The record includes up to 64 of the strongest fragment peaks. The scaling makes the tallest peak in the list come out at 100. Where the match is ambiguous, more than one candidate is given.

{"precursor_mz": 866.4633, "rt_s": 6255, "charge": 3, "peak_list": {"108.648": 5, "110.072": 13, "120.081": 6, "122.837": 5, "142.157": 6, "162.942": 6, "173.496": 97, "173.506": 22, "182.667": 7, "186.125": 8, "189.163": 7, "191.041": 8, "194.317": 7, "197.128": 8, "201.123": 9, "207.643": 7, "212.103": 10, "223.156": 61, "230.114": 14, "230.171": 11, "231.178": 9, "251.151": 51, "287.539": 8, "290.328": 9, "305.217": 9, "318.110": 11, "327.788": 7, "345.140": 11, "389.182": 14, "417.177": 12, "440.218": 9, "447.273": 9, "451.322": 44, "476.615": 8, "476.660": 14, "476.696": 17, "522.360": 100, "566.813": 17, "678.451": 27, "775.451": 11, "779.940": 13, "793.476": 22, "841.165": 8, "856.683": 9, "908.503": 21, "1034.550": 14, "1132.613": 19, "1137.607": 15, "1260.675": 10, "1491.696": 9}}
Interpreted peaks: y1 = 451.322 | y2 = 522.360 | y4 = 678.451 | y5 = 793.476 | y6 = 908.503 | y8 = 1137.607 | b2 = 251.151 | b4 = 447.273 | b7 = 775.451 | b11 = 1132.613 | b11 2+ = 566.813 | b12 = 1260.675 | a2 = 223.156 | PV internal = 197.128 | VT internal = 201.123 | TQ-H2O internal = 212.103 | TQ internal = 230.114 | TQD internal = 345.140 | H immonium = 110.072 | tag ion = 305.217
Likeliest peptide: HIPVVTQGSNVQSLTQDDGVAK(+304.21) (prob. 0.99)
Monoisotopic mass: 2596.3781 Da
Intensity explained: 56%
Cleavages seen: 11 of 21
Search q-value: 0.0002
Protein match: Complement C3 (C3, Q2UVX4)
Organism: Bos taurus

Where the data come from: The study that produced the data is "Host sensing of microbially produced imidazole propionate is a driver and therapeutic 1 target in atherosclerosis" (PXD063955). Organism: Mus musculus. The proteins had been digested by trypsin. Peptides were fragmented with HCD and the spectra were recorded on Orbitrap Fusion.